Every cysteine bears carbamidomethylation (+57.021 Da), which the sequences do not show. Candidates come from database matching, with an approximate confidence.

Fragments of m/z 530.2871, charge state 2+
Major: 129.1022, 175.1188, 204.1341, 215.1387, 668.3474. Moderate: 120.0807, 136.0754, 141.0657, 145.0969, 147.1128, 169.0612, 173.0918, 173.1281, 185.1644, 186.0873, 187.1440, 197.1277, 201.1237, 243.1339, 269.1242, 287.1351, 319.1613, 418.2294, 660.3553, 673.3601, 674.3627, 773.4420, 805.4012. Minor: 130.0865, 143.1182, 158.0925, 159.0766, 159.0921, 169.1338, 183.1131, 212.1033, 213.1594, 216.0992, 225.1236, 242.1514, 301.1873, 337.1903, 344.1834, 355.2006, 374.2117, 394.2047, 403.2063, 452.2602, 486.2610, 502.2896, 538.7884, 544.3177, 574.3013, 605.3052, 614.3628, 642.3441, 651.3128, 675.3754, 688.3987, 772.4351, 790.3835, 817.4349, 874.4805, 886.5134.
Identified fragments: y(1) = 147.1128 | y(2) = 204.1341 | y(3) = 319.1613 | y(4) = 418.2294 | y(6) = 660.3553 | y(7) = 773.4420 | y(8) = 874.4805 | b(2) = 186.0873 | b(3) = 287.1351 | b(6) = 642.3441 | y(1)-H2O = 129.1022 | y(1)-NH3 = 130.0865 | y(9)-NH3^2+ = 486.2610 | b(2)-NH3 = 169.0612 | b(3)-H2O = 269.1242 | a(2) = 158.0925 | internal TLE = 344.1834
Sequence: ANTLEIVDGK (confidence 0.99)
Mods: none
Calculated monoisotopic mass: 1058.5608 Da
Backbone bonds with an ion: 7 of 9
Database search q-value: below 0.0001
From protein: Phosphoserine phosphatase (serB, Q1LNM5)
Position in protein: 192-201
Protein's organism: Cupriavidus metallidurans
Probable co-eluting peptide: TAIVEGLAQR, 2+, precursor 529.30. Ions: b(2) = 173.0918 | y(1) = 175.1188 | y(3) = 374.2117 | y(5) = 544.3177 | y(6) = 673.3601 | y(7) = 772.4351

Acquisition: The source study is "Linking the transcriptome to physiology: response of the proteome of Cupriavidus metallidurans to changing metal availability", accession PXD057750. The biological source of the sample is Cupriavidus metallidurans CH34. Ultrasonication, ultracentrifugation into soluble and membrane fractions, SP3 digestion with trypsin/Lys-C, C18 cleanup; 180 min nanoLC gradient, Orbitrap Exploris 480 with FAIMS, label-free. Recorded for this sample: medium: Tris-buffered mineral salt medium with sodium gluconate. The proteins underwent trypsin digestion. Instrument used: Orbitrap Exploris 480. Fragmentation used: HCD.